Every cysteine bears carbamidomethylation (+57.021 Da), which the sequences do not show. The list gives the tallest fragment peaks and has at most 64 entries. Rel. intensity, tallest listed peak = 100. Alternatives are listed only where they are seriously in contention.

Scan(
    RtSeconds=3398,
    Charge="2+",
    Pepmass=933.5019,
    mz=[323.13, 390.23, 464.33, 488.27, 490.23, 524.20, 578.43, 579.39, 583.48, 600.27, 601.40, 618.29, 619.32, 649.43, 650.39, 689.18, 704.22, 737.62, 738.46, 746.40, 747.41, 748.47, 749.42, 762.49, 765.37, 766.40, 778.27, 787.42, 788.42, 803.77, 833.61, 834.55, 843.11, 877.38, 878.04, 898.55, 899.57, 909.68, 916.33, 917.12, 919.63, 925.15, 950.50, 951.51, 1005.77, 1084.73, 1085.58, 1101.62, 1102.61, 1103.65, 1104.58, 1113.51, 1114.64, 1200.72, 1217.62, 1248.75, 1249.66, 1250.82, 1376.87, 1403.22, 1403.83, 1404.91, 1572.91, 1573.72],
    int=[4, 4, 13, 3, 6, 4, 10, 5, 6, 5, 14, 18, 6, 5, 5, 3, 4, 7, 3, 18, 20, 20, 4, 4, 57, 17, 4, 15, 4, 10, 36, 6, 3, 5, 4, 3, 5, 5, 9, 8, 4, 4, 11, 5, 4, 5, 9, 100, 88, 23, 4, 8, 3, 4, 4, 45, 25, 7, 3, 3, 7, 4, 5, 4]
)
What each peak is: 390.23 -> y3-NH3 | 464.33 -> y4 | 490.23 -> b4 | 578.43 -> y5 | 600.27 -> b5-H2O | 601.40 -> b5-NH3 | 618.29 -> b5 | 619.32 -> b5 isotope | 649.43 -> y6 | 746.40 -> y14^2+ | 747.41 -> b6-H2O | 762.49 -> y7 | 765.37 -> b6 | 766.40 -> b6 isotope | 803.77 -> y15^2+ | 833.61 -> y8 | 919.63 -> b8 | 1084.73 -> y11-NH3 | 1101.62 -> y11 | 1102.61 -> y11 isotope | 1200.72 -> b11-NH3 | 1217.62 -> b11 | 1248.75 -> y12 | 1249.66 -> y12 isotope | 1376.87 -> y13 | 1572.91 -> b15 | 1573.72 -> b15 isotope
Putative peptide: IFDNKFPGNALANGLFK
Assignment confidence: very strong
Mods: none; Precursor error: +3.0 ppm; Measured neutral mass: 1864.989 Da

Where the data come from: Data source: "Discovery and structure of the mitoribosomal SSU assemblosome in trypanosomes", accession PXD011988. Sample: Trypanosoma brucei brucei TREU927. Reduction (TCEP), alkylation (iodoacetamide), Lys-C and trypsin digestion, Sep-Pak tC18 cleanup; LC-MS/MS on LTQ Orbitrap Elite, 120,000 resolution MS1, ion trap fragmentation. The sample: strain: TREU927; material: affinity-purified mitoribosomal small subunit assembly intermediate. Digestion protease: trypsin. What were the spectra measured on? LTQ Orbitrap Elite. Fragment masses are of low resolution, good to about 0.5 m/z.